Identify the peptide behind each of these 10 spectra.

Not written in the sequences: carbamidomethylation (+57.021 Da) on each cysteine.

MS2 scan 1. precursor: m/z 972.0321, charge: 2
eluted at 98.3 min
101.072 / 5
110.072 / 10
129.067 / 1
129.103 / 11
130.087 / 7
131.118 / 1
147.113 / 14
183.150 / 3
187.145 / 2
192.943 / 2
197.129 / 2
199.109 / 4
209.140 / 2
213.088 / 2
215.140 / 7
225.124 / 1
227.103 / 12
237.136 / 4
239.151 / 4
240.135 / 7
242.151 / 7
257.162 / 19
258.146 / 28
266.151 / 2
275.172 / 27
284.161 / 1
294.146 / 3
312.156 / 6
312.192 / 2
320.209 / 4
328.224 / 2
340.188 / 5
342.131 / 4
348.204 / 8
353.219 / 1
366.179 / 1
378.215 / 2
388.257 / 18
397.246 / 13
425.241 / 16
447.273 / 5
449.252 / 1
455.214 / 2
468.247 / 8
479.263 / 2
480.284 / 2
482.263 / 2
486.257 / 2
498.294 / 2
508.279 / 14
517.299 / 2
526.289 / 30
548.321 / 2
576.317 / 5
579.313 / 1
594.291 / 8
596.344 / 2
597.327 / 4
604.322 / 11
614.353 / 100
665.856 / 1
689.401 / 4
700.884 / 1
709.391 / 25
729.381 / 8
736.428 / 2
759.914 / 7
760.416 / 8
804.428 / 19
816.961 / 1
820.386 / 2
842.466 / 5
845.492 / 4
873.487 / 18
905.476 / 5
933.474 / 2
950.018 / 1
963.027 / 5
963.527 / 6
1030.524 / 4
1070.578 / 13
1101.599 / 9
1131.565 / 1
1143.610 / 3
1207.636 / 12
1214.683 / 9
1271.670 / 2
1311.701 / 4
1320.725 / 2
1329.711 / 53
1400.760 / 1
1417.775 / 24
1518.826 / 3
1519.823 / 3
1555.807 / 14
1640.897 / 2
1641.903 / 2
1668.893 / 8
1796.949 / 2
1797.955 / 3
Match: [Gln->pyro-Glu]-QSLLTPLHVEIDPEIQK (confident)
Fragment assignments: 101.072 Imm-Q; 110.072 Imm-H; 129.103 y1-H2O; 130.087 y1-NH3; 147.113 y1; 187.145 int(LT-CO); 197.129 int(LT-H2O); 199.109 int(TP); 209.140 int(HV-CO); 213.088 int(DP); 215.140 int(LT); 227.103 int(PE); 237.136 int(HV); 242.151 int(IQ); 257.162 y2-H2O; 258.146 y2-NH3; 275.172 y2; 284.161 a3; 294.146 b3-H2O; 312.156 b3; 312.192 int(LTP); 328.224 int(LLT); 340.188 int(PEI); 342.131 int(DPE); 348.204 int(PLH); 366.179 int(HVE); 388.257 y3; 397.246 a4; 425.241 b4; 447.273 int(PLHV); 449.252 int(TPLH); 455.214 int(EIDP); 468.247 int(PEIQ); 479.263 int(LHVE); 486.257 y8(2+); 498.294 a5; 508.279 b5-H2O; 517.299 y4; 526.289 b5; 576.317 int(PLHVE); 596.344 y5-H2O; 597.327 y5-NH3; 604.322 y10(2+); 614.353 y5; 689.401 int(PLHVEI); 700.884 y12-NH3(2+); 709.391 y12(2+); 729.381 y6; 736.428 b7; 759.914 y13(2+); 760.416 y13(2+) 13C; 842.466 y7; 845.492 a8; 873.487 b8; 963.027 p-H2O(2+); 963.527 p-NH3(2+); 1070.578 y9; 1101.599 b10; 1207.636 y10; 1214.683 b11; 1311.701 b12-H2O; 1320.725 y11; 1329.711 b12; 1400.760 y12-NH3; 1417.775 y12; 1518.826 y13; 1519.823 y13 13C; 1555.807 b14; 1640.897 a15; 1641.903 a15 13C; 1668.893 b15; 1796.949 b16; 1797.955 b16 13C

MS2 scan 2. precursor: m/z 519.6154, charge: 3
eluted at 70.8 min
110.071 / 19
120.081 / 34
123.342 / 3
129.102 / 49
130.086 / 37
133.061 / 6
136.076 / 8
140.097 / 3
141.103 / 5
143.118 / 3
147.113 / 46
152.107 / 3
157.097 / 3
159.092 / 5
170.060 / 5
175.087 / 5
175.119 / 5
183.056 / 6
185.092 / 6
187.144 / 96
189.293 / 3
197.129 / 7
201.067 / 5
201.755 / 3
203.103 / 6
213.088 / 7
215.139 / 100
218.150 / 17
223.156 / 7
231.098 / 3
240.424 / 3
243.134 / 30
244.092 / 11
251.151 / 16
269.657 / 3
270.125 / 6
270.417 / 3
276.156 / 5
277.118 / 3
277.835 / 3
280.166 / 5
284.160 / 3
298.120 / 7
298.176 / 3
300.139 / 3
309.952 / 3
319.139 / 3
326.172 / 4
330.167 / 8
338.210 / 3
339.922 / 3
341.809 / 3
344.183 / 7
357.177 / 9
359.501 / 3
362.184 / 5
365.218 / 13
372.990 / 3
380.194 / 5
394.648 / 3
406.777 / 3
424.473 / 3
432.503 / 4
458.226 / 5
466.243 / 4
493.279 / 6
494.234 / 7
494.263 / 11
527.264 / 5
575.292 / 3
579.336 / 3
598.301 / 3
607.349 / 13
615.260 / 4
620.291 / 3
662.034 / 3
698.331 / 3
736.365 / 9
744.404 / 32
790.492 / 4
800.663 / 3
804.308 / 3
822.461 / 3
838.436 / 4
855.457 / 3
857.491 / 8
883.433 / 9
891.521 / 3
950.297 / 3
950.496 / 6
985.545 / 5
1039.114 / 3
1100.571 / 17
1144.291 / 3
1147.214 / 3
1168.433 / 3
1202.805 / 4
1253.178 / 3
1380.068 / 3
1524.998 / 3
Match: LETIDQLHLEFAK (confident)
Fragment assignments: 110.071 Imm-H; 120.081 Imm-F; 129.102 y1-H2O; 130.086 y1-NH3; 147.113 y1; 203.103 int(ET-CO); 213.088 int(ET-H2O); 215.139 a2; 218.150 y2; 223.156 int(LH-CO); 231.098 int(ET); 243.134 b2; 244.092 int(DQ); 251.151 int(LH); 277.118 int(EF); 326.172 b3-H2O; 330.167 int(TID); 344.183 b3; 357.177 int(IDQ); 362.184 int(HLE-H2O); 365.218 y3; 380.194 int(HLE); 458.226 int(TIDQ); 493.279 y8(2+); 494.234 int(DQLH); 494.263 y4; 527.264 int(HLEF); 607.349 y5; 744.404 y6; 857.491 y7; 950.496 b8; 985.545 y8; 1100.571 y9

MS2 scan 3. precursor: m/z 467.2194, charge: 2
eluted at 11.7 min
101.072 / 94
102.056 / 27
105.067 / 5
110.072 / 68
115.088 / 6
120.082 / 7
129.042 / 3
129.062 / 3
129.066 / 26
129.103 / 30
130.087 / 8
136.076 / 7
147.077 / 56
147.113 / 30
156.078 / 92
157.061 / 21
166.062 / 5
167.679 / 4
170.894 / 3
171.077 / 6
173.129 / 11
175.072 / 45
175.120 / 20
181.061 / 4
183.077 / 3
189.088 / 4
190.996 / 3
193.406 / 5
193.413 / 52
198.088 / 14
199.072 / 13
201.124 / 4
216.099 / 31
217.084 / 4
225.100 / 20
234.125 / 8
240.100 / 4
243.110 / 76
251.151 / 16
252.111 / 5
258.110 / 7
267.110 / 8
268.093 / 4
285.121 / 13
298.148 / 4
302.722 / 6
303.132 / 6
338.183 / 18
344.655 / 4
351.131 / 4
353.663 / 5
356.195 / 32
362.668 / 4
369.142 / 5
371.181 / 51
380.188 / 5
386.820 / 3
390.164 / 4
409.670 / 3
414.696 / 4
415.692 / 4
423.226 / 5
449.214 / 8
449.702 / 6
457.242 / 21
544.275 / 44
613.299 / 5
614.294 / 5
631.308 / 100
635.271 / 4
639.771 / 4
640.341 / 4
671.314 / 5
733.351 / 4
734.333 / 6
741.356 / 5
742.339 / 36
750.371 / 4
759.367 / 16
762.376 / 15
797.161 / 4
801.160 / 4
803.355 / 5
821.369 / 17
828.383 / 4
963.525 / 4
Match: SSQSSTLSH (confident)
Fragment assignments: 101.072 Imm-Q; 110.072 Imm-H; 147.077 a2; 156.078 y1; 157.061 b2-H2O; 171.077 int(ST-H2O); 173.129 int(LS-CO); 175.072 b2; 189.088 int(ST); 198.088 int(SQ-H2O); 201.124 int(LS); 216.099 int(SQ); 225.100 y2-H2O; 243.110 y2; 285.121 b3-H2O; 303.132 b3; 338.183 y3-H2O; 356.195 y3; 371.181 y7-H2O(2+); 380.188 y7(2+); 390.164 b4; 414.696 y8-H2O(2+); 457.242 y4; 544.275 y5; 613.299 y6-H2O; 631.308 y6; 741.356 y7-H2O; 742.339 y7-NH3; 759.367 y7; 828.383 y8-H2O

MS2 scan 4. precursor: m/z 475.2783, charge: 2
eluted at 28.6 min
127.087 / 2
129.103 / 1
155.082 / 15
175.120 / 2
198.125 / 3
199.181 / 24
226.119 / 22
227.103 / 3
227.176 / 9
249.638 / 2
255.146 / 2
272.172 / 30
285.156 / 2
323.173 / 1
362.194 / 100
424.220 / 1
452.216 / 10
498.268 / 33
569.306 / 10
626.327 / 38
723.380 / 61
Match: LLPGAPEPR (confident)
Fragment assignments: 127.087 int(PG-CO); 155.082 int(PG); 175.120 y1; 199.181 a2; 226.119 int(PGA); 227.103 int(PE); 227.176 b2; 249.638 y4(2+); 255.146 y2-NH3; 272.172 y2; 285.156 y5(2+); 323.173 int(PGAP); 362.194 y7(2+); 452.216 int(PGAPE); 498.268 y4; 569.306 y5; 626.327 y6; 723.380 y7

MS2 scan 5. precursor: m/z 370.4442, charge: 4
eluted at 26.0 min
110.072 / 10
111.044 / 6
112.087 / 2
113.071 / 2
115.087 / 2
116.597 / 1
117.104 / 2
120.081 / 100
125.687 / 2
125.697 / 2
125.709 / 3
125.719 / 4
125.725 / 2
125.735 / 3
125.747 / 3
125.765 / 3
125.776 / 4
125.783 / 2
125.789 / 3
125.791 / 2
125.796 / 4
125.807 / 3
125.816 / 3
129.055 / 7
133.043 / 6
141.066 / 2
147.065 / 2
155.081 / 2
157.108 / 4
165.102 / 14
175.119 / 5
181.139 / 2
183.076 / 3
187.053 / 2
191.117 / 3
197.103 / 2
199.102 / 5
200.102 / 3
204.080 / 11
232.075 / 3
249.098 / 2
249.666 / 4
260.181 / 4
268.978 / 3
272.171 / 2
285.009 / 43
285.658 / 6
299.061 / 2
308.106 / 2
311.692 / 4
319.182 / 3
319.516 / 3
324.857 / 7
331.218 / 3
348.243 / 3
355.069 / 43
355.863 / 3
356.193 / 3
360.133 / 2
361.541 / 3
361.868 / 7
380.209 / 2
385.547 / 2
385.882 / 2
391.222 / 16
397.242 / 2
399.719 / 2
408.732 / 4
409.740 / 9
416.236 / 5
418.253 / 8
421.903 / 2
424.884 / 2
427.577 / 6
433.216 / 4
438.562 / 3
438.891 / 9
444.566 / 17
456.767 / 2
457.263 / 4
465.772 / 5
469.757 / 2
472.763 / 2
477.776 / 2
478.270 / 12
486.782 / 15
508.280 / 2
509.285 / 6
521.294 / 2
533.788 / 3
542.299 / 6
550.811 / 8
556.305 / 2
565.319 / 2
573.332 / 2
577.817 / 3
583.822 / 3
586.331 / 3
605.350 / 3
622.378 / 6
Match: FCAQHGRPPRPR (confident)
Fragment assignments: 110.072 Imm-H; 112.087 Imm-R-NH3; 120.081 Imm-F; 133.043 Imm-C(cam); 157.108 y1-H2O; 175.119 y1; 200.102 int(AQ); 204.080 int(CA-CO); 232.075 int(CA); 272.171 y2; 308.106 b2; 311.692 y5(2+); 324.857 y8(3+); 360.133 int(CAQ); 391.222 y10(3+); 409.740 y7-NH3(2+); 418.253 y7(2+); 444.566 y11(3+); 478.270 y8-NH3(2+); 486.782 y8(2+); 542.299 y9-NH3(2+); 550.811 y9(2+); 577.817 y10-NH3(2+); 586.331 y10(2+); 605.350 y5-NH3; 622.378 y5

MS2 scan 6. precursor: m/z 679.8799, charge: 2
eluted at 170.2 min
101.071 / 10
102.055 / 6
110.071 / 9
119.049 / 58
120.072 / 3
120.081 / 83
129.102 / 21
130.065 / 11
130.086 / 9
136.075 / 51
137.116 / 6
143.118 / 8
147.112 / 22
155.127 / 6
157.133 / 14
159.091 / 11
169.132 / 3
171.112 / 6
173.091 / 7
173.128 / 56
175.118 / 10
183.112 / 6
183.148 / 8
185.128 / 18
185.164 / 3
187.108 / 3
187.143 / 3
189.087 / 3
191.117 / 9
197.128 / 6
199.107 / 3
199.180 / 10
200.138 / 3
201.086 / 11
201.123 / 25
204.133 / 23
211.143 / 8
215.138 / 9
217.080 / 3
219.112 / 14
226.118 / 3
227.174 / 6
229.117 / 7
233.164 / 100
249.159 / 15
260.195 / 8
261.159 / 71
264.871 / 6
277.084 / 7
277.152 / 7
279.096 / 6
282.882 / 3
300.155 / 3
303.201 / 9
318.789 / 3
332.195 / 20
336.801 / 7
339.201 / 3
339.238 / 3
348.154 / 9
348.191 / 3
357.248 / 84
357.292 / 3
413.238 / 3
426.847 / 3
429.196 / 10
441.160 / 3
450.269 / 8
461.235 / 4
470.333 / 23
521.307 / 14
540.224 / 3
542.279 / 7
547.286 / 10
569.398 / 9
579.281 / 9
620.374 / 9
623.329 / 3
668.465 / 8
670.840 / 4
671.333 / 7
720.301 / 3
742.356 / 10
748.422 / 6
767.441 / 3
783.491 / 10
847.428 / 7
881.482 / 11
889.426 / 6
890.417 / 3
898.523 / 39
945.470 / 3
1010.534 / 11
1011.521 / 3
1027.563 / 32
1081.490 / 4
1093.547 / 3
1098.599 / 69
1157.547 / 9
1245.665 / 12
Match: IFAEN[Deamidated]DVVIPLK (confident)
Fragment assignments: 102.055 Imm-E; 120.081 Imm-F; 129.102 y1-H2O; 130.086 y1-NH3; 147.112 y1; 173.091 int(AE-CO); 183.148 int(IP-CO); 191.117 int(FA-CO); 201.086 int(AE); 211.143 int(IP); 219.112 int(FA); 233.164 a2; 260.195 y2; 261.159 b2; 332.195 b3; 339.238 y3-H2O; 348.154 int(FAE); 357.248 y3; 429.196 int(N[Deamidated]DVV); 461.235 b4; 470.333 y4; 569.398 y5; 623.329 y11(2+); 668.465 y6; 783.491 y7; 889.426 b8; 898.523 y8; 1010.534 y9-NH3; 1027.563 y9; 1098.599 y10; 1245.665 y11

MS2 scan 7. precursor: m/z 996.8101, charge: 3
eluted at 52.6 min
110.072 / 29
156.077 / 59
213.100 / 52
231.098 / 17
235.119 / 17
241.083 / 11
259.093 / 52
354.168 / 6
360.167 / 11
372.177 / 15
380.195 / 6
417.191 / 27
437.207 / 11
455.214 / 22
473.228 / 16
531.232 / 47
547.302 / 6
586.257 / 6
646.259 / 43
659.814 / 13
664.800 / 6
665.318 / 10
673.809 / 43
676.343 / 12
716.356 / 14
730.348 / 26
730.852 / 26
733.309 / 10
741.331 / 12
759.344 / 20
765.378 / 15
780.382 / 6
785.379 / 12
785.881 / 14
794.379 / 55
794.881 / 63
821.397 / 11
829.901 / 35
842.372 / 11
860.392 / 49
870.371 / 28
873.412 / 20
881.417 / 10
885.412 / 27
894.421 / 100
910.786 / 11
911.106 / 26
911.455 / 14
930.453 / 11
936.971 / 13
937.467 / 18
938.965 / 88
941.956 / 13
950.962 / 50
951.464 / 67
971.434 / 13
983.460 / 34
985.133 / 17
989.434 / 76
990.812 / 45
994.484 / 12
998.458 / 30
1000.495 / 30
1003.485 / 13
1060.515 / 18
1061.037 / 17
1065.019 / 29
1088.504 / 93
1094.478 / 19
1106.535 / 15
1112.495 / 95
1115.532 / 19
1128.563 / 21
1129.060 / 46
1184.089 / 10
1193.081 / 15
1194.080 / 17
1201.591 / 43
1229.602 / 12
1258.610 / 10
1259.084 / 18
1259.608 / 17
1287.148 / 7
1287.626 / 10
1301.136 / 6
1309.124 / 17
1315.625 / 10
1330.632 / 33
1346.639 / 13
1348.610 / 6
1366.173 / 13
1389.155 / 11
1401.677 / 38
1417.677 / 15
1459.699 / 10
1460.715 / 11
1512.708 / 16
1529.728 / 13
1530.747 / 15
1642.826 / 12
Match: EEITMEHLEPHLQAEIVETIDNGFGH (confident)
Fragment assignments: 110.072 Imm-H; 156.077 y1; 213.100 y2; 231.098 a2; 235.119 int(PH); 241.083 b2-H2O; 259.093 b2; 354.168 b3-H2O; 360.167 y3; 372.177 b3; 380.195 int(EHL); 417.191 y4; 455.214 b4-H2O; 473.228 b4; 531.232 y5; 547.302 int(PHLQA); 586.257 b5-H2O; 646.259 y6; 664.800 b11-H2O(2+); 673.809 b11(2+); 676.343 int(PHLQAE); 730.348 b12(2+); 730.852 b12(2+) 13C; 733.309 b6; 741.331 y7-H2O; 759.344 y7; 785.379 b13-H2O(2+); 785.881 b13-H2O(2+) 13C; 794.379 b13(2+); 794.881 b13(2+) 13C; 829.901 b14(2+); 842.372 y8-H2O; 860.392 y8; 870.371 b7; 885.412 b15-H2O(2+); 894.421 b15(2+); 910.786 y24(3+); 930.453 y17-NH3(2+); 938.965 y17(2+); 941.956 b16-H2O(2+); 950.962 b16(2+); 951.464 b16(2+) 13C; 971.434 y9-H2O; 983.460 b8; 989.434 y9; 990.812 p-H2O(3+); 994.484 y18-H2O(2+); 1000.495 b17(2+); 1003.485 y18(2+); 1065.019 b18(2+); 1088.504 y10; 1094.478 b9-H2O; 1106.535 b19-H2O(2+); 1112.495 b9; 1115.532 b19(2+); 1128.563 y20(2+); 1129.060 y20(2+) 13C; 1184.089 y21-H2O(2+); 1193.081 y21(2+); 1201.591 y11; 1229.602 b21(2+); 1258.610 y22(2+); 1309.124 y23(2+); 1330.632 y12; 1401.677 y13; 1459.699 b12; 1460.715 b12 13C; 1512.708 y14-NH3; 1529.728 y14; 1642.826 y15

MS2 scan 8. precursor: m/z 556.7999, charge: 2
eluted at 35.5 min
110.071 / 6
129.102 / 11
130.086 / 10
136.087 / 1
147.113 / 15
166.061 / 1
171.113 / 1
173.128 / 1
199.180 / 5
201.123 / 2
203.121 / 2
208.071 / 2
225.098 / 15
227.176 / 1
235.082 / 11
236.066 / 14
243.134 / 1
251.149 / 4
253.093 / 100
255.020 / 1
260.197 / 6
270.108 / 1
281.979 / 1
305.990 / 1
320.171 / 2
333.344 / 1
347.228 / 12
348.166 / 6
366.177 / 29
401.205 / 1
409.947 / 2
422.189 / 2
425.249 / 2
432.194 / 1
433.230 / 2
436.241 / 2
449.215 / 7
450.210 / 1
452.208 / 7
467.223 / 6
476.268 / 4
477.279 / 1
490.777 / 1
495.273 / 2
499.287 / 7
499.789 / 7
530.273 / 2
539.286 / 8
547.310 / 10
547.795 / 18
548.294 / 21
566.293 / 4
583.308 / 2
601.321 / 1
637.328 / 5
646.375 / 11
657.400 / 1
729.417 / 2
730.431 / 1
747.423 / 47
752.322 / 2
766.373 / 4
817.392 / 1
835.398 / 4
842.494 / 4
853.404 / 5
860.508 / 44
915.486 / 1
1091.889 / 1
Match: DHLTVAESLK (confident)
Fragment assignments: 110.071 Imm-H; 129.102 y1-H2O; 130.086 y1-NH3; 147.113 y1; 171.113 int(VA); 173.128 int(TV-CO); 201.123 int(TV); 225.098 a2; 235.082 b2-H2O; 251.149 int(HL); 253.093 b2; 260.197 y2; 347.228 y3; 348.166 b3-H2O; 366.177 b3; 401.205 int(TVAE); 449.215 b4-H2O; 467.223 b4; 476.268 y4; 490.777 y9-NH3(2+); 499.287 y9(2+); 499.789 y9(2+) 13C; 547.310 y5; 547.795 p-H2O(2+); 548.294 p-H2O(2+) 13C; 566.293 b5; 637.328 b6; 646.375 y6; 729.417 y7-H2O; 747.423 y7; 766.373 b7; 835.398 b8-H2O; 842.494 y8-H2O; 853.404 b8; 860.508 y8

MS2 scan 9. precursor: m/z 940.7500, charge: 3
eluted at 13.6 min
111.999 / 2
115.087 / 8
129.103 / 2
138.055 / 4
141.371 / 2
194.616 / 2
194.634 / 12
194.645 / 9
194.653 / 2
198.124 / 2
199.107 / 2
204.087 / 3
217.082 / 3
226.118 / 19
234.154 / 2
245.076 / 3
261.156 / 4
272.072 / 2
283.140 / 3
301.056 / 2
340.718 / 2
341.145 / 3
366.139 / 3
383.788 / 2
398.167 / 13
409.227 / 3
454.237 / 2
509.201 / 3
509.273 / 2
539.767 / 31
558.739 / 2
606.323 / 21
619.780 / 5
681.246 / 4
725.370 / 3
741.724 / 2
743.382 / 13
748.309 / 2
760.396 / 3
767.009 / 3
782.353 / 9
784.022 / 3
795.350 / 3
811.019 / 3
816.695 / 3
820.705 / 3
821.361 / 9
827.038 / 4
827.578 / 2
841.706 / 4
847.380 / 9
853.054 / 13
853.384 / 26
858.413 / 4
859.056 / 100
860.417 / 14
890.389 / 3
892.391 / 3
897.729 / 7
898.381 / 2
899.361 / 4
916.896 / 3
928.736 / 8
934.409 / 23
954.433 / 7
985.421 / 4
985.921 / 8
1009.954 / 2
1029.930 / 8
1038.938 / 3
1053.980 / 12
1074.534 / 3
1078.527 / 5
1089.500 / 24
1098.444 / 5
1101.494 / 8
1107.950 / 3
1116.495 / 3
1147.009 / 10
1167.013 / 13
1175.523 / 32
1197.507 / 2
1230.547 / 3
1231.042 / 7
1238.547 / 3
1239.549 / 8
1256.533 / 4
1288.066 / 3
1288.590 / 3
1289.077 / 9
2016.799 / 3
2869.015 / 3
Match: EDPQGDAAQKTDTSHHDQDHPTFNK via the M+1 peak (probable)
Fragment assignments: 129.103 y1-H2O; 217.082 a2; 245.076 b2; 261.156 y2; 283.140 int(PQG); 341.145 int(DPQ); 398.167 int(DPQG); 509.201 b5-H2O; 509.273 y4; 606.323 y5; 619.780 y10(2+); 725.370 y6-H2O; 743.382 y6; 782.353 y13(2+); 858.413 y7; 859.056 y23(3+); 890.389 y15(2+); 934.409 p-H2O(3+); 954.433 y16(2+); 1009.954 y17-NH3(2+); 1029.930 b19-H2O(2+); 1038.938 b19(2+); 1053.980 y18(2+); 1089.500 y19(2+); 1098.444 b20-H2O(2+); 1101.494 y9; 1147.009 y20(2+); 1167.013 y21-NH3(2+); 1175.523 y21(2+); 1197.507 b22-H2O(2+); 1230.547 y22-H2O(2+); 1231.042 y22-NH3(2+); 1238.547 y10; 1239.549 y22(2+); 1256.533 b12; 1288.066 y23(2+)

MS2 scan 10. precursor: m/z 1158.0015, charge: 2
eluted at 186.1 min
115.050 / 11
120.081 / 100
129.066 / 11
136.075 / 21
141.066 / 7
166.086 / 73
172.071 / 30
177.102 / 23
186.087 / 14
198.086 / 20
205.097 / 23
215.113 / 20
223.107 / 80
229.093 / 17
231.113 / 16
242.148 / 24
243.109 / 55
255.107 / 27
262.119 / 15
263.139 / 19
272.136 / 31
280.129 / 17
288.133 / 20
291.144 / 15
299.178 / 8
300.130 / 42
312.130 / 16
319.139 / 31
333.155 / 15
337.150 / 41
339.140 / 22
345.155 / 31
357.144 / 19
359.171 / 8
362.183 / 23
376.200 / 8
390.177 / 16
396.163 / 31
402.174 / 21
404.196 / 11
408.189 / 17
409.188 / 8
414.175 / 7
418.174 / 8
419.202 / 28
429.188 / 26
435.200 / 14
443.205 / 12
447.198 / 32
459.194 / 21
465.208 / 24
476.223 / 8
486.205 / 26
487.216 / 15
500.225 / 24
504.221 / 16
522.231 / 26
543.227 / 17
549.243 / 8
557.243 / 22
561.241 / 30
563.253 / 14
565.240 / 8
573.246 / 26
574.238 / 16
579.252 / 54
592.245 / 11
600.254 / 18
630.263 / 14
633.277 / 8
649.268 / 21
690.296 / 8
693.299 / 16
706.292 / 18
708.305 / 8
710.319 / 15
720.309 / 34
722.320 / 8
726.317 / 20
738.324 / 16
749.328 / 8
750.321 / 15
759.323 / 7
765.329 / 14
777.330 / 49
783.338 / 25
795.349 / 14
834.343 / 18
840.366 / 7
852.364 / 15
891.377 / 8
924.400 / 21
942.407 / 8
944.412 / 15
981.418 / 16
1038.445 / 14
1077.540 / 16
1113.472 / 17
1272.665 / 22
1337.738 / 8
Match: FGAGAGGGYGFGGGAGSGFGFGGGAGGGF (confident)
Fragment assignments: 120.081 Imm-F; 136.075 Imm-Y; 166.086 y1; 172.071 int(GGG); 177.102 a2; 186.087 int(GAG); 205.097 b2; 223.107 y2; 243.109 int(GAGG); 262.119 y3-H2O; 280.129 y3; 319.139 y4-H2O; 333.155 b4; 337.150 y4; 376.200 a5; 404.196 b5; 408.189 y5; 409.188 int(GFGF); 443.205 b6-H2O; 465.208 y6; 500.225 b7-H2O; 522.231 y7; 557.243 b8-H2O; 579.252 y8; 720.309 b9-H2O; 726.317 y9; 738.324 b9; 777.330 b10-H2O; 783.338 y10; 795.349 b10; 924.400 b11-H2O; 942.407 b11; 981.418 b12-H2O; 1038.445 b13-H2O; 1113.472 b14

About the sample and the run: Organism of origin: Homo sapiens. Fragmentation method: HCD.